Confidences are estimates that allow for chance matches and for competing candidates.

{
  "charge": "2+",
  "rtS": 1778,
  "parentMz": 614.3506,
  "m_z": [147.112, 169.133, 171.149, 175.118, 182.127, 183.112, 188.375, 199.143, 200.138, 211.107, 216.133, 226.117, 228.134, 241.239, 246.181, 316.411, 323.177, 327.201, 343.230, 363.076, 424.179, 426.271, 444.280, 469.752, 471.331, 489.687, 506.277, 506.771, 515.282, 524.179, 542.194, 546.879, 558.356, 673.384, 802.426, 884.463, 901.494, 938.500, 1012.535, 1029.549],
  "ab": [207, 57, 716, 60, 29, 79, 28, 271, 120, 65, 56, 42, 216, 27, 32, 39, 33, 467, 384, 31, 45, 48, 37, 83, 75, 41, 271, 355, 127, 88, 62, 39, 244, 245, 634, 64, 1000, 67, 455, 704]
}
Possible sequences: {"VVQVEDSKPVK": "very strong, 99%"}
Molecular formula: C54H94N14O18; Explained intensity: 88%; Cleavages seen: 9 of 10; Observed mass: 1226.687 Da; Order not fixed by the main ion series: none
Peak annotations: 147.112 y1; 171.149 a2; 199.143 b2; 200.138 int(VQ-CO); 216.133 int(SK); 228.134 int(VQ); 246.181 y2; 327.201 b3; 343.230 y3; 426.271 b4; 471.331 y4; 506.277 y9-H2O++; 506.771 y9-NH3++; 515.282 y9++; 558.356 y5; 673.384 y6; 802.426 y7; 884.463 y8-NH3; 901.494 y8; 1012.535 y9-NH3; 1029.549 y9

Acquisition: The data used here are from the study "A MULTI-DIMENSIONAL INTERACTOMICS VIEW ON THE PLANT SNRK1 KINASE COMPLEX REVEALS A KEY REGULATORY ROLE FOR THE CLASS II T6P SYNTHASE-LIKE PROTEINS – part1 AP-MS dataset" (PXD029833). Sample from Arabidopsis thaliana. Proteins were digested with trypsin.